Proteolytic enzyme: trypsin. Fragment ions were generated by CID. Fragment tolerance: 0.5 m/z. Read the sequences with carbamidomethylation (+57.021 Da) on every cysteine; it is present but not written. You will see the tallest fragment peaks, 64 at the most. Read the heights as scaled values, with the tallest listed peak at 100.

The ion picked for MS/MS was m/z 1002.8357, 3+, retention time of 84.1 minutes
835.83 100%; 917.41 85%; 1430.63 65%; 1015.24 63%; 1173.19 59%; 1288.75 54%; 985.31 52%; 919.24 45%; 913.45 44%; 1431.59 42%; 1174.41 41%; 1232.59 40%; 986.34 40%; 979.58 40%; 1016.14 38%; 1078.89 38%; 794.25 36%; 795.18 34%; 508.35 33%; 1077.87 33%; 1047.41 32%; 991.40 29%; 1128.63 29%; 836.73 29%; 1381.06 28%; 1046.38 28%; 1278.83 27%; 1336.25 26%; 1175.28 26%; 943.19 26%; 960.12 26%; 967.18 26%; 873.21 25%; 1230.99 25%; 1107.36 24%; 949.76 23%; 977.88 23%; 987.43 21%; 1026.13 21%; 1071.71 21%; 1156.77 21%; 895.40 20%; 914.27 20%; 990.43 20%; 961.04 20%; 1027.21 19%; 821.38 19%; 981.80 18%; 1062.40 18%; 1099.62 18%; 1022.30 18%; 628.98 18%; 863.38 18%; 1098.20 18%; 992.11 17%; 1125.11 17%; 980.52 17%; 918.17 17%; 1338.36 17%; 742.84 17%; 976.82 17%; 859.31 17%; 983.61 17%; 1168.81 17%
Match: AMVLQGAEILFYPTAIGSEPQDQGLDSR, 0.90
Molecular formula: C132H208N34O44S
Mass error: +1.6 ppm
Share of listed intensity explained: 31%
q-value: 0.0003
Peak identities: y9 (1015.24) | y9^2 (508.35) | y12 (1288.75) | y16^2 (835.83) | y17^2 (917.41) | y18^2 (991.40) | y19^2 (1047.41) | y21^2 (1168.81) | y23^2 (1232.59) | b9 (913.45) | b23^2 (1230.99) | b9-H2O (895.40) | b9 isotope (914.27) | y9 isotope (1016.14)